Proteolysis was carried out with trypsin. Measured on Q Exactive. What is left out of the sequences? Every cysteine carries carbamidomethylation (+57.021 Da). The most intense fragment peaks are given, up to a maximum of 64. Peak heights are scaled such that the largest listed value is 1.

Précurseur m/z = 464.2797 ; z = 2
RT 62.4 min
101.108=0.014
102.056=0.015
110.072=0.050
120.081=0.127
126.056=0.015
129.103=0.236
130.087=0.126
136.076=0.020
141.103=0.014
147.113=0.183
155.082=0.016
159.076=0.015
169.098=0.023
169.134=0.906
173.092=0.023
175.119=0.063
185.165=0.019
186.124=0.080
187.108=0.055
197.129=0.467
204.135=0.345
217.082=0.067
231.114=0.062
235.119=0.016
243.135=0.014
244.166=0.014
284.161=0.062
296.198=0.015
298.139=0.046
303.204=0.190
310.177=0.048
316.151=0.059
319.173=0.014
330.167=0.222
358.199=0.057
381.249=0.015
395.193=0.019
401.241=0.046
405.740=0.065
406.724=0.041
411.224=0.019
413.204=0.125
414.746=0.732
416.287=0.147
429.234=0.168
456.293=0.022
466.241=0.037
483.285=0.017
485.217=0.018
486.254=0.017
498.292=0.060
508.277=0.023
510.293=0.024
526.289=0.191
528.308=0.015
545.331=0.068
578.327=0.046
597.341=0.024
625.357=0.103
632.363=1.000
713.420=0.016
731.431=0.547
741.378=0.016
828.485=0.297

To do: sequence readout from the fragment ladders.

The 2+ precursor ion, m/z 464.2797, has neutral mass 926.545 Da.

y series, read from the C-terminus, starting from water plus a proton (19.018):
y1 147.113: +128.095 = K
y2 204.135: +57.022 = G
y3 303.204: +99.069 = V
y4 416.287: +113.083 = L/I
y5 545.331: +129.044 = E
y6 632.363: +87.032 = S
y7 731.431: +99.068 = V
y8 828.485: +97.054 = P
Remainder from the last y ion to MH+: 99.07 = V

b ladder from the N-terminus, baseline proton = 1.007:
b2 197.129: +196.122 = a gap that may be P + V (this step gives no order)
b3 296.198: +99.069 = V
b(n) 625.357: +329.159 = a stretch that the mass alone does not identify
Last b -> MH+ - H2O (whole peptide): 284.18 = a gap that may be K + R (this step gives no order)

Matched to VPVSELVGK, 926.544 Da calc. Caveat: nothing in these steps tells L from I.

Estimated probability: 99%
Peaks accounted for: 101.108 [imm K], 102.056 [imm E], 129.103 [y1-H2O], 130.087 [y1-NH3], 147.113 [y1], 169.134 [a2], 186.124 [y2-H2O], 187.108 [y2-NH3], 197.129 [b2], 204.135 [y2], 217.082 [internal SE], 243.135 [internal EL], 284.161 [internal PVS], 296.198 [b3], 298.139 [internal VSE-H2O], 303.204 [y3], 316.151 [internal VSE], 330.167 [internal SEL], 405.740 [y8-H2O++], 413.204 [internal PVSE], 414.746 [y8++], 416.287 [y4], 429.234 [internal VSEL], 526.289 [internal PVSEL], 528.308 [y5-NH3], 545.331 [y5], 625.357 [b6], 632.363 [y6], 713.420 [y7-H2O], 731.431 [y7], 828.485 [y8]